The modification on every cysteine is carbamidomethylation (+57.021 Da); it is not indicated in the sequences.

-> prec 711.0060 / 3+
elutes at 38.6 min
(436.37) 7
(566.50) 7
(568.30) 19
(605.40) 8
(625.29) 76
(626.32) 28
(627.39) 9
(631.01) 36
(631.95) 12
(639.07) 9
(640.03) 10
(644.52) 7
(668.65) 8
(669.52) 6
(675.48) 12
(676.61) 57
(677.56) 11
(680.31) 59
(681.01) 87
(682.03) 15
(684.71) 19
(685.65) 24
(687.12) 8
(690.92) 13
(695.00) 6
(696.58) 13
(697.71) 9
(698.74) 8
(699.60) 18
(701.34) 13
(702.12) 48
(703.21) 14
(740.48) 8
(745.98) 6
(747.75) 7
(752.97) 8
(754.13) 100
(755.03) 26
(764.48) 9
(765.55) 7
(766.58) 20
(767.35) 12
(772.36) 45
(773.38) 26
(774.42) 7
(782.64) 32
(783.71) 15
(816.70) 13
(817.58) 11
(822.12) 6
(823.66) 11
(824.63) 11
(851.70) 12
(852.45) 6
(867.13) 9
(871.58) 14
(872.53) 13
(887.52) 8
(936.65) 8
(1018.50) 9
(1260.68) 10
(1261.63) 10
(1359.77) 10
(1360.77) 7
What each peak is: {"b11++": 566.50, "y4": 568.30, "y5": 625.29, "y5 isotope": 626.32, "b12++": 631.01, "b13++": 680.31, "b14++": 754.13, "y6": 772.36, "y6 isotope": 773.38, "b15++": 782.64, "y7": 871.58, "b10": 1018.50, "b12": 1260.68, "b12 isotope": 1261.63, "b13": 1359.77, "b13 isotope": 1360.77}
Best hit: AFGLGSNEEILEVFGDDYR - fairly high, 90%
Error: +2.6 ppm | Bonds covered: 6 of 18 | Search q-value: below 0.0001 | Protein match: DNA-directed RNA polymerase subunit beta (rpoB, A0AAC9W5P9) | Taxon: Eubacterium limosum | Precursor neutral mass: 2129.996 Da

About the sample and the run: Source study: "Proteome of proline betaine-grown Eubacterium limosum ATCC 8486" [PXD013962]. Species of origin: Eubacterium limosum. Proteins were digested with trypsin. Spectra were acquired on Orbitrap Fusion. Fragments were measured at unit resolution, so match them within 0.5 m/z.